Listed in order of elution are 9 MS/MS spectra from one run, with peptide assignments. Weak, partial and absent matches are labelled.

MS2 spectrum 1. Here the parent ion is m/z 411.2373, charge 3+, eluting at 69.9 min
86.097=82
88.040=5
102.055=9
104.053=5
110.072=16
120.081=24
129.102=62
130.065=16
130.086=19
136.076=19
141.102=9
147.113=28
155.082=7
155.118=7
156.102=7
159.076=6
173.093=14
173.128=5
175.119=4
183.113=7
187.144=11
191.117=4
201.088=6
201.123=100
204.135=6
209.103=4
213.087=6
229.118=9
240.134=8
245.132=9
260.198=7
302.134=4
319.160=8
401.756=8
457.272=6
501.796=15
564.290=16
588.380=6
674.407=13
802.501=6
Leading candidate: DIAEKTEALIK with an M+1 precursor
Certainty: 99%
Explained peaks:
86.097=82 "imm L/I"
88.040=5 "a1"
102.055=9 "imm E"
104.053=5 "none"
110.072=16 "none"
120.081=24 "none"
129.102=62 "y1-18"
130.065=16 "none"
130.086=19 "y1-17"
136.076=19 "none"
141.102=9 "none"
147.113=28 "y1"
155.082=7 "none"
155.118=7 "none"
156.102=7 "none"
159.076=6 "none"
173.093=14 "int AE-28"
173.128=5 "none"
175.119=4 "none"
183.113=7 "none"
187.144=11 "y3^2"
191.117=4 "none"
201.088=6 "int AE"
201.123=100 "a2"
204.135=6 "none"
209.103=4 "none"
213.087=6 "none"
229.118=9 "b2"
240.134=8 "none"
245.132=9 "none"
260.198=7 "y2"
302.134=4 "int TEA"
319.160=8 "none"
401.756=8 "y7^2"
457.272=6 "y8-18^2"
501.796=15 "y9^2"
564.290=16 "none"
588.380=6 "none"
674.407=13 "y6"
802.501=6 "y7"

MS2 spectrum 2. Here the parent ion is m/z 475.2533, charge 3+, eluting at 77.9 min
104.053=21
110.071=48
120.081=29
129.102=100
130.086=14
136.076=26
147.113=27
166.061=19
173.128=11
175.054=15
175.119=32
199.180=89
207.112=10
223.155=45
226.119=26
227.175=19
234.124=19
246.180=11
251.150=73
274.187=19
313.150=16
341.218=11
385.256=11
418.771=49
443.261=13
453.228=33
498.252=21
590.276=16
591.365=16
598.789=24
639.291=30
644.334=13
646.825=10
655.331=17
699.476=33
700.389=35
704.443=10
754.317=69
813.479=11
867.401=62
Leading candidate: ILSNKLDADMFR with an M+1 precursor
Certainty: 99%
Explained peaks:
104.053=21 "imm M"
110.071=48 "none"
120.081=29 "imm F"
129.102=100 "none"
130.086=14 "none"
136.076=26 "none"
147.113=27 "none"
166.061=19 "none"
173.128=11 "none"
175.054=15 "none"
175.119=32 "y1"
199.180=89 "a2"
207.112=10 "none"
223.155=45 "none"
226.119=26 "none"
227.175=19 "b2"
234.124=19 "none"
246.180=11 "none"
251.150=73 "none"
274.187=19 "none"
313.150=16 "none"
341.218=11 "none"
385.256=11 "none"
418.771=49 "none"
443.261=13 "int LSNK"
453.228=33 "y3"
498.252=21 "y8^2"
590.276=16 "y10-17^2"
591.365=16 "none"
598.789=24 "y10^2"
639.291=30 "y5"
644.334=13 "none"
646.825=10 "none"
655.331=17 "y11^2"
699.476=33 "none"
700.389=35 "none"
704.443=10 "none"
754.317=69 "y6"
813.479=11 "none"
867.401=62 "y7"

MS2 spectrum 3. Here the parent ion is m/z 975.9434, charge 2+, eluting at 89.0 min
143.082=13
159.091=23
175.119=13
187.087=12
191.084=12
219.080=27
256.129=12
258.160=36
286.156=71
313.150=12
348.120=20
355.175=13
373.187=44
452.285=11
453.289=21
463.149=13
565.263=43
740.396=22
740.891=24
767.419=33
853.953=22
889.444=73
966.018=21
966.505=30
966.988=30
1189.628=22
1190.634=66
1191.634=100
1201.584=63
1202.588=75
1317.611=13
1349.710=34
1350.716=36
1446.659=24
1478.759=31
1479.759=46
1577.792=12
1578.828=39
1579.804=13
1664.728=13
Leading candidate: VWSMEDPTN(+0.98)PQVSEMAK with an M+1 precursor
Certainty: 75%
Not ruled out: VWSMEDPTNPQVSEMAK with an M+2 precursor (10%)
The extra dalton could be deamidation or an isotope peak.
Explained peaks, taking the likeliest candidate:
143.082=13 "none"
159.091=23 "imm W"
175.119=13 "none"
187.087=12 "none"
191.084=12 "none"
219.080=27 "none"
256.129=12 "none"
258.160=36 "a2"
286.156=71 "b2"
313.150=12 "none"
348.120=20 "none"
355.175=13 "b3-18"
373.187=44 "b3"
452.285=11 "none"
453.289=21 "none"
463.149=13 "int SMED"
565.263=43 "y5"
740.396=22 "none"
740.891=24 "none"
767.419=33 "none"
853.953=22 "none"
889.444=73 "y8"
966.018=21 "none"
966.505=30 "none"
966.988=30 "none"
1189.628=22 "none"
1190.634=66 "none"
1191.634=100 "none"
1201.584=63 "none"
1202.588=75 "y11"
1317.611=13 "y12"
1349.710=34 "none"
1350.716=36 "none"
1446.659=24 "y13"
1478.759=31 "none"
1479.759=46 "none"
1577.792=12 "none"
1578.828=39 "none"
1579.804=13 "none"
1664.728=13 "y15"

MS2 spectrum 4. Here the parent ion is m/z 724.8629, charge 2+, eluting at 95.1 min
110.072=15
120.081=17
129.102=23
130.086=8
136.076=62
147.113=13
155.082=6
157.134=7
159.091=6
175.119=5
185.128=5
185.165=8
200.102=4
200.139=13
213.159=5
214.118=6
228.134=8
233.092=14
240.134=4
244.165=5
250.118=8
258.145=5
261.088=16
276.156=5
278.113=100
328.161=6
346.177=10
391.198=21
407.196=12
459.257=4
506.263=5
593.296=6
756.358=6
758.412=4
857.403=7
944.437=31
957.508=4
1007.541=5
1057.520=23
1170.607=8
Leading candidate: YNILSTYSVMEK with an M+1 precursor
Certainty: 99%
Explained peaks:
110.072=15 "none"
120.081=17 "none"
129.102=23 "y1-18"
130.086=8 "y1-17"
136.076=62 "imm Y"
147.113=13 "y1"
155.082=6 "none"
157.134=7 "none"
159.091=6 "none"
175.119=5 "none"
185.128=5 "none"
185.165=8 "none"
200.102=4 "none"
200.139=13 "int NI-28"
213.159=5 "none"
214.118=6 "none"
228.134=8 "int NI"
233.092=14 "none"
240.134=4 "none"
244.165=5 "none"
250.118=8 "a2"
258.145=5 "y2-18"
261.088=16 "b2-17"
276.156=5 "y2"
278.113=100 "b2"
328.161=6 "none"
346.177=10 "none"
391.198=21 "b3"
407.196=12 "y3"
459.257=4 "none"
506.263=5 "y4"
593.296=6 "y5"
756.358=6 "y6"
758.412=4 "none"
857.403=7 "y7"
944.437=31 "y8"
957.508=4 "none"
1007.541=5 "none"
1057.520=23 "y9"
1170.607=8 "y10"

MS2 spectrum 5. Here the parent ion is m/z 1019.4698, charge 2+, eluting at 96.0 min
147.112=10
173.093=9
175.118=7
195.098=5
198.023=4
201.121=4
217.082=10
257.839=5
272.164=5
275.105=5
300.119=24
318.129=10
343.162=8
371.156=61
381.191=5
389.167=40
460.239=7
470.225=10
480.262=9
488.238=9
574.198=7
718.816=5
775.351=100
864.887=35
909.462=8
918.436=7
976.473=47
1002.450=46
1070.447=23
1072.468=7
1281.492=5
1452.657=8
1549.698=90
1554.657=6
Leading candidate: SETAVPPWVGYNEEEAMK with an M+1 precursor
Certainty: 90%
Explained peaks:
147.112=10 "y1"
173.093=9 "int TA"
175.118=7 "none"
195.098=5 "none"
198.023=4 "none"
201.121=4 "none"
217.082=10 "b2"
257.839=5 "none"
272.164=5 "none"
275.105=5 "none"
300.119=24 "b3-18"
318.129=10 "b3"
343.162=8 "none"
371.156=61 "b4-18"
381.191=5 "int PPW"
389.167=40 "b4"
460.239=7 "a5"
470.225=10 "b5-18"
480.262=9 "int VPPW"
488.238=9 "b5"
574.198=7 "none"
718.816=5 "none"
775.351=100 "y13^2"
864.887=35 "none"
909.462=8 "none"
918.436=7 "none"
976.473=47 "none"
1002.450=46 "none"
1070.447=23 "y9"
1072.468=7 "none"
1281.492=5 "none"
1452.657=8 "y12"
1549.698=90 "y13"
1554.657=6 "none"

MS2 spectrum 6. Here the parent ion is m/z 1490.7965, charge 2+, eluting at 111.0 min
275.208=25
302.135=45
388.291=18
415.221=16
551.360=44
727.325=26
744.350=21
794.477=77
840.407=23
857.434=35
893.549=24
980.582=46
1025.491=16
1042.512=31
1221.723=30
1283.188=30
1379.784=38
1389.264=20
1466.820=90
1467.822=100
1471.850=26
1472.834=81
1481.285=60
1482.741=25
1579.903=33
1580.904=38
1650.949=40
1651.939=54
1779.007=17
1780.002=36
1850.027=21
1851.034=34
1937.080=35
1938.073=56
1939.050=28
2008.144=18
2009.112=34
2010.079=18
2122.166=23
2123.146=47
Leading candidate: SDVITNNLNASAQAISGTGALSVGSVYLKK with an M+2 precursor
Certainty: 90%
Not ruled out: SDVITNNLNASAQ(+0.98)AISGTGALSVGSVYLKK with an M+1 precursor (10%)
The extra dalton could be deamidation or an isotope peak.
Explained peaks, taking the likeliest candidate:
275.208=25 "y2"
302.135=45 "b3"
388.291=18 "y3"
415.221=16 "b4"
551.360=44 "y4"
727.325=26 "b7-17"
744.350=21 "b7"
794.477=77 "y7"
840.407=23 "b8-17"
857.434=35 "b8"
893.549=24 "y8"
980.582=46 "y9"
1025.491=16 "b10-17"
1042.512=31 "b10"
1221.723=30 "y12"
1283.188=30 "none"
1379.784=38 "y14"
1389.264=20 "none"
1466.820=90 "y15"
1467.822=100 "y15+i"
1471.850=26 "none"
1472.834=81 "none"
1481.285=60 "precursor-17^2"
1482.741=25 "none"
1579.903=33 "y16"
1580.904=38 "y16+i"
1650.949=40 "y17"
1651.939=54 "y17+i"
1779.007=17 "y18"
1780.002=36 "y18+i"
1850.027=21 "y19"
1851.034=34 "y19+i"
1937.080=35 "y20"
1938.073=56 "y20+i"
1939.050=28 "none"
2008.144=18 "y21"
2009.112=34 "none"
2010.079=18 "none"
2122.166=23 "y22"
2123.146=47 "none"

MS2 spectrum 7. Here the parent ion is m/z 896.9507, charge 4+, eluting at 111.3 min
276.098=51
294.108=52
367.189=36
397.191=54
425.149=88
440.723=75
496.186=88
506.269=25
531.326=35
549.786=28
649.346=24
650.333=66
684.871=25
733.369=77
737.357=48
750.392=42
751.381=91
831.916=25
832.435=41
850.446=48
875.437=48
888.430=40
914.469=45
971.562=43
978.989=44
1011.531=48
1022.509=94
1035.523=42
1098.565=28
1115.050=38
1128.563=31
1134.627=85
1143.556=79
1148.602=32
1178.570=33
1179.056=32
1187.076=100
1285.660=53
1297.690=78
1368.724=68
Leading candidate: TVPPAMPGVTFLSGGQSEEQATIHLNAINQYQGK with an M+1 precursor
Certainty: 90%
Explained peaks:
276.098=51 "none"
294.108=52 "none"
367.189=36 "none"
397.191=54 "int PPAM"
425.149=88 "none"
440.723=75 "none"
496.186=88 "none"
506.269=25 "none"
531.326=35 "none"
549.786=28 "none"
649.346=24 "none"
650.333=66 "none"
684.871=25 "none"
733.369=77 "b8-18"
737.357=48 "y6"
750.392=42 "y13^2"
751.381=91 "b8"
831.916=25 "none"
832.435=41 "b9-18"
850.446=48 "b9"
875.437=48 "none"
888.430=40 "none"
914.469=45 "y16^2"
971.562=43 "none"
978.989=44 "y17^2"
1011.531=48 "none"
1022.509=94 "y18^2"
1035.523=42 "y9"
1098.565=28 "b11"
1115.050=38 "y20^2"
1128.563=31 "y32^3"
1134.627=85 "none"
1143.556=79 "y21^2"
1148.602=32 "y10"
1178.570=33 "y22-17^2"
1179.056=32 "none"
1187.076=100 "y22^2"
1285.660=53 "y11"
1297.690=78 "none"
1368.724=68 "none"

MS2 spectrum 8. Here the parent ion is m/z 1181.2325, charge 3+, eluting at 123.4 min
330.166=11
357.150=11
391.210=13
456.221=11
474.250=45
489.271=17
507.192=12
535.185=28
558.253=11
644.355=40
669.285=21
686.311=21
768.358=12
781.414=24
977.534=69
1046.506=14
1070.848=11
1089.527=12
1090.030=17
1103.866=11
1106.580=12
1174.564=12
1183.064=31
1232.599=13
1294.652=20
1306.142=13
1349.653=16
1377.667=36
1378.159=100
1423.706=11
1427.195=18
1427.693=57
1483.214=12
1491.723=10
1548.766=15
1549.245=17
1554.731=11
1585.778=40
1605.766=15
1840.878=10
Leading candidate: TEVNNQVGSFVWSHLTN(+0.98)AMESTEPVHGLPMAR with an M+2 precursor
Certainty: 90%
Explained peaks:
330.166=11 "b3"
357.150=11 "int NNQ"
391.210=13 "y7^2"
456.221=11 "int VNNQ"
474.250=45 "y4"
489.271=17 "y9^2"
507.192=12 "none"
535.185=28 "none"
558.253=11 "b5"
644.355=40 "y6"
669.285=21 "b6-17"
686.311=21 "b6"
768.358=12 "b7-17"
781.414=24 "y7"
977.534=69 "y9"
1046.506=14 "y19^2"
1070.848=11 "y29^3"
1089.527=12 "none"
1090.030=17 "y20^2"
1103.866=11 "y30^3"
1106.580=12 "y10"
1174.564=12 "precursor-18^3"
1183.064=31 "y21^2"
1232.599=13 "y22^2"
1294.652=20 "y12"
1306.142=13 "y23^2"
1349.653=16 "y24^2"
1377.667=36 "none"
1378.159=100 "y25^2"
1423.706=11 "y13"
1427.195=18 "none"
1427.693=57 "y26^2"
1483.214=12 "y27-17^2"
1491.723=10 "y27^2"
1548.766=15 "y28^2"
1549.245=17 "none"
1554.731=11 "y14"
1585.778=40 "none"
1605.766=15 "y29^2"
1840.878=10 "none"

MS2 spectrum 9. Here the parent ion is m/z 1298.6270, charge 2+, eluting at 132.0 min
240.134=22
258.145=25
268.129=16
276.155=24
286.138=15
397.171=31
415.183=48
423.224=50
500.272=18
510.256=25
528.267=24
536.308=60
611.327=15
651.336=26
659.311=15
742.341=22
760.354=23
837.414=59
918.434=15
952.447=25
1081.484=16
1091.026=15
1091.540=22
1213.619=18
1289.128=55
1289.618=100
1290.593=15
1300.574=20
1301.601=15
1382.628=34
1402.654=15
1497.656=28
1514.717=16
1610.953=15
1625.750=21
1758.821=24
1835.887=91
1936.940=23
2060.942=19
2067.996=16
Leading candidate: EGVEIMTPIKDGMIEDWDLFEK with an M+1 precursor
Certainty: 99%
Explained peaks:
240.134=22 "none"
258.145=25 "a3"
268.129=16 "b3-18"
276.155=24 "y2"
286.138=15 "b3"
397.171=31 "b4-18"
415.183=48 "b4"
423.224=50 "y3"
500.272=18 "a5"
510.256=25 "b5-18"
528.267=24 "b5"
536.308=60 "y4"
611.327=15 "none"
651.336=26 "y5"
659.311=15 "b6"
742.341=22 "b7-18"
760.354=23 "b7"
837.414=59 "y6"
918.434=15 "none"
952.447=25 "y7"
1081.484=16 "y8"
1091.026=15 "y18^2"
1091.540=22 "none"
1213.619=18 "b11"
1289.128=55 "precursor-18^2"
1289.618=100 "precursor-17^2"
1290.593=15 "none"
1300.574=20 "none"
1301.601=15 "none"
1382.628=34 "y11"
1402.654=15 "none"
1497.656=28 "y12"
1514.717=16 "none"
1610.953=15 "none"
1625.750=21 "y13"
1758.821=24 "b16"
1835.887=91 "y15"
1936.940=23 "y16"
2060.942=19 "none"
2067.996=16 "y17"

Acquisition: Sample source (organism): Nematostella vectensis. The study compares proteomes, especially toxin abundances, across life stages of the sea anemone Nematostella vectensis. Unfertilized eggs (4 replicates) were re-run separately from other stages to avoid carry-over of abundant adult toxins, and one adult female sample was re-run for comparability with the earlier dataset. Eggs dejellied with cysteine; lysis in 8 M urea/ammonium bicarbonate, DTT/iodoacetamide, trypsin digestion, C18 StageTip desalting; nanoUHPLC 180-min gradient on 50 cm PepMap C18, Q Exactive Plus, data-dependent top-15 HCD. Cleaved with trypsin. The fragments were produced by HCD.